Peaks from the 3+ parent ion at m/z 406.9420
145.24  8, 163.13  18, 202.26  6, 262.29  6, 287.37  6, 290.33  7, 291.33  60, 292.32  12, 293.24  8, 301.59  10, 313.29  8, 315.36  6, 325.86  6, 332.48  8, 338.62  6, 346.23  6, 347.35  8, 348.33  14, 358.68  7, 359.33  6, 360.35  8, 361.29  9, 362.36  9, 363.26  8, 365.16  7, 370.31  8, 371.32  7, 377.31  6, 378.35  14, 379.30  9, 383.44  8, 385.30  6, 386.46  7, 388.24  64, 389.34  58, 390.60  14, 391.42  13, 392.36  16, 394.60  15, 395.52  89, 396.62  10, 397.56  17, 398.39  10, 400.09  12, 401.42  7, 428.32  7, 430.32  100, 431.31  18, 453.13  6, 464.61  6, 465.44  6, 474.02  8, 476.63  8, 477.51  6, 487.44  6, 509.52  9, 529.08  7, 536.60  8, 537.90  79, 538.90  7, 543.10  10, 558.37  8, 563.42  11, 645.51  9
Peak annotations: {"b1+": 202.26, "y1+": 291.33, "b2+": 315.36, "y4++": 395.52, "b3+": 430.32, "b3+ isotope": 431.31, "y6++": 509.52, "y2+": 563.42}
Possible peptides: {"(itraq4)-GIDLLK(itraq4)K(itraq4)": 0.65, "(itraq4)-GLDLLK(itraq4)K(itraq4)": 0.25}
Leucine and isoleucine cannot be told apart here.
Observed mass: 1217.804 Da

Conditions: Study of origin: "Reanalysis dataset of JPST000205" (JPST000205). Taxon: Homo sapiens. Cleavage enzyme: trypsin. Spectra were acquired on LTQ Orbitrap Velos. Expect fragment mass errors of up to 0.5 m/z.